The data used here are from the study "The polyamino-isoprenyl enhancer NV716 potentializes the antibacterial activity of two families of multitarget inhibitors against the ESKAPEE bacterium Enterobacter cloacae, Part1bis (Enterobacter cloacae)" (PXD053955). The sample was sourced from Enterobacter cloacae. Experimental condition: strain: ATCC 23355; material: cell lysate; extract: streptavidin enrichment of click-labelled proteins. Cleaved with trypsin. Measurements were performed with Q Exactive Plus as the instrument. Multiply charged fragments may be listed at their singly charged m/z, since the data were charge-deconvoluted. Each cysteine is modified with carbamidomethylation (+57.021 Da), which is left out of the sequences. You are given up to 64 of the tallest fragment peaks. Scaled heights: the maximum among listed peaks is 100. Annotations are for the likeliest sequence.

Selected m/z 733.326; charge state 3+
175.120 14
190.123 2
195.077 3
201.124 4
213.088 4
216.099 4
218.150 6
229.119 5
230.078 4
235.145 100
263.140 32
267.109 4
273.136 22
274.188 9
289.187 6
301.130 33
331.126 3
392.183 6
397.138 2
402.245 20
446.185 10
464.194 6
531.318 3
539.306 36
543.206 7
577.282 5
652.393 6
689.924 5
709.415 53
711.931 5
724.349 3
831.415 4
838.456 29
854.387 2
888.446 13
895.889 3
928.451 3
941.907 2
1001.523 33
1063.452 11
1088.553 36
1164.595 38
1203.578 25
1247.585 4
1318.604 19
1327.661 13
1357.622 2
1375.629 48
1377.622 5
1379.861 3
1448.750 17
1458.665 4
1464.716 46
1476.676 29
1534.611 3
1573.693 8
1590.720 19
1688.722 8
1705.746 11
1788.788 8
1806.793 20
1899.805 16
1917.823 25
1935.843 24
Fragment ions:
y1: 175.12
VE-CO internal: 201.12
NT internal: 216.10
VE internal: 229.12
DN internal: 230.08
a2: 235.15
b2: 263.14
y2: 274.19
TDN internal: 331.13
b3: 392.18
y3: 402.25
y4: 539.31
y5: 652.39
y6: 709.42
y7: 838.46
y8: 1001.52
y9: 1088.55
y10: 1203.58
y11: 1318.60
y12-H2O: 1357.62
y12: 1375.63
y13-H2O: 1458.67
y13: 1476.68
y14-NH3: 1573.69
y14: 1590.72
y15-NH3: 1688.72
y15: 1705.75
y16-H2O: 1788.79
y16: 1806.79
y17-H2O: 1917.82
y17: 1935.84
Best match: YVETDNTGDDSYEGLHQVR - 0.99
Elemental formula: C92H136N26O37
Calculated monoisotopic mass: 2196.9560 Da
Bonds covered: 17 of 18
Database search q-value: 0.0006
Neutral mass: 2196.956 Da